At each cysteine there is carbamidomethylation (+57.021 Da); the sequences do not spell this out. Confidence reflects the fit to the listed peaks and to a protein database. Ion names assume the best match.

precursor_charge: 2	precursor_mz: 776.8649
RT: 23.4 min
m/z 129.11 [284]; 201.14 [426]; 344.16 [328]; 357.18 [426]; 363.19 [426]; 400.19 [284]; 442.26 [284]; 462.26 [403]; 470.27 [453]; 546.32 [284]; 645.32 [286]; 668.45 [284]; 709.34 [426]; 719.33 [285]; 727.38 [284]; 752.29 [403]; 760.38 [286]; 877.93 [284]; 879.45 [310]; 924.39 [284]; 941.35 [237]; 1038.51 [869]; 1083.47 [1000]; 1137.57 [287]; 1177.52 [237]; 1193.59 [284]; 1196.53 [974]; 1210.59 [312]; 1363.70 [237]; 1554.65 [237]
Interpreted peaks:
- b3, 357.18
- y3, 363.19
- y4, 462.26
- b4, 470.27
- y9, 1083.47
Suggested sequence: LDQIDDPM(ox)FVSEK
Assignment confidence: 90%
Next best: none found
PTMs: oxidation on M8 | Theoretical neutral mass: 1551.7127 Da | Intensity explained: 24% | Bond coverage: 4 of 12 | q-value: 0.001 | Precursor neutral mass: 1551.715 Da

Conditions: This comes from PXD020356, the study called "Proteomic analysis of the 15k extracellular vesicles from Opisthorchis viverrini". The sample under study is from Opisthorchis viverrini. Conditions of this sample: material: extracellular vesicles pelleting at 15,000 g (microvesicles); extract: EV cargo (luminal) proteins. Digestion was done with trypsin. For these measurements the instrument was TripleTOF 6600.